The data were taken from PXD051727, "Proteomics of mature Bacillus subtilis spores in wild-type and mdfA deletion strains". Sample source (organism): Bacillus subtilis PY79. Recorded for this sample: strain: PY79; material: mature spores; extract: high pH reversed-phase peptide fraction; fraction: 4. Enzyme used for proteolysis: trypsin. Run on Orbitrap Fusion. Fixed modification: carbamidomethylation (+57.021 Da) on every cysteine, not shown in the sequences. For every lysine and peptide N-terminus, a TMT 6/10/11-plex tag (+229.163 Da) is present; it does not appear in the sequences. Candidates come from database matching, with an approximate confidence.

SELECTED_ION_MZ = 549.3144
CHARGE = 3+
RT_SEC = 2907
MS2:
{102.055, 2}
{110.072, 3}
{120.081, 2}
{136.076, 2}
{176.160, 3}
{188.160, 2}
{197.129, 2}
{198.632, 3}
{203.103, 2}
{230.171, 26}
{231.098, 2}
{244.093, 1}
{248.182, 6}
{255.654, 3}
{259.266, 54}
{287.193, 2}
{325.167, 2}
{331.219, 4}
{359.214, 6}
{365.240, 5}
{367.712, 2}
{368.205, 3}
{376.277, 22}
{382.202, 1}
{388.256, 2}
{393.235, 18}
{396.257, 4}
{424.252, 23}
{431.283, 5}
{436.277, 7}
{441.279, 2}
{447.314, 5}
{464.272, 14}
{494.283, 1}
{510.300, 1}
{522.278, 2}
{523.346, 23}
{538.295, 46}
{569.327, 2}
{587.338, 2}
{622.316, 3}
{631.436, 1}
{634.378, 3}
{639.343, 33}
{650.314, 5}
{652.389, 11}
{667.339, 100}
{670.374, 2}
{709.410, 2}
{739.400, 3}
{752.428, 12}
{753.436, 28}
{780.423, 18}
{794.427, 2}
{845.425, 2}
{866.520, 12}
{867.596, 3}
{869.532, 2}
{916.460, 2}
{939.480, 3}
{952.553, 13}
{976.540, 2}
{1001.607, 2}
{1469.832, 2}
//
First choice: GHNEIITEFK (99%)
Chemical formula: C69[13C]8H122N16[15N]2O21
Calculated monoisotopic mass: 1644.9241 Da
Cleavages seen: 9 of 9
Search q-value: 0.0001
Source protein: Inosose isomerase (iolI, P42419)
Taxon: Bacillus subtilis
Precursor neutral mass: 1644.921 Da
Fragment annotation: imm(E) at 102.055; imm(H) at 110.072; imm(F) at 120.081; internal-TE-CO at 203.103; cleaved tag at 230.171; internal-TE at 231.098; internal-NE at 244.093; b1 at 287.193; b4-H2O^2+ at 325.167; y1 at 376.277; b5-NH3^2+ at 382.202; a2 at 396.257; b2 at 424.252; a3 at 510.300; y2 at 523.346; b3 at 538.295; y3-H2O at 634.378; a4 at 639.343; b4-NH3 at 650.314; y3 at 652.389; b4 at 667.339; a5 at 752.428; y4 at 753.436; b5 at 780.423; y5 at 866.520; b7-H2O at 976.540